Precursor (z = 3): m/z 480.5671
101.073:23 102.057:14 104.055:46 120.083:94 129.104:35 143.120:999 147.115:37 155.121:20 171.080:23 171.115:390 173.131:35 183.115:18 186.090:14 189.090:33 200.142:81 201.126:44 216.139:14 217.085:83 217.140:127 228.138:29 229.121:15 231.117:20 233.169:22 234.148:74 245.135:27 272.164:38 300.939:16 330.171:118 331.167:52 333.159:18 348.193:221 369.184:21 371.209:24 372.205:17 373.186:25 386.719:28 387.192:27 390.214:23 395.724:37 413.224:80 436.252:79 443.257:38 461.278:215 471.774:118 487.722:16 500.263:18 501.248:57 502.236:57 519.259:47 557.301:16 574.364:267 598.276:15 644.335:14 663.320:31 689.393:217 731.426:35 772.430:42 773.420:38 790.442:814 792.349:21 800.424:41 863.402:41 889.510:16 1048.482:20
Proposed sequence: MLFGQAEYEHSK
Estimated confidence: highly likely
Molecular formula: C64H94N16O20S
Precursor error: +16.9 ppm
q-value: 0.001
Organism: Brochothrix thermosphacta
Order not shown by the fragments: M1-L2, G4-Q5, A6-E7, Y8-E9
Peak identities: 101.07 (immonium Q); 102.06 (immonium E); 104.06 (immonium M); 120.08 (immonium F); 129.10 (y(1)-H2O); 147.12 (y(1)); 216.14 (y(2)-H2O); 217.14 (a(2)); 234.15 (y(2)); 245.14 (b(2)); 371.21 (y(3)); 487.72 (y(8)-NH3++); 598.28 (y(10)++); 663.32 (y(5)); 863.40 (y(7)); 1048.48 (y(9))
Likely co-fragmented peptide: AVTDIINSK [z=2] - 171.12 (b(2)); 272.16 (b(3)); 348.19 (y(3)); 387.19 (b(4)); 461.28 (y(4)); 574.36 (y(5)); 689.39 (y(6)); 790.44 (y(7)); 889.51 (y(8))

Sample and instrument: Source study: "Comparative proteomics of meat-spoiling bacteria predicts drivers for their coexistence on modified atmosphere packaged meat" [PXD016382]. Sample conditions: material: bacterial cells; medium: meat simulation medium; time: exponential growth phase. The sample was digested using trypsin. Acquired on Q Exactive HF-X with HCD.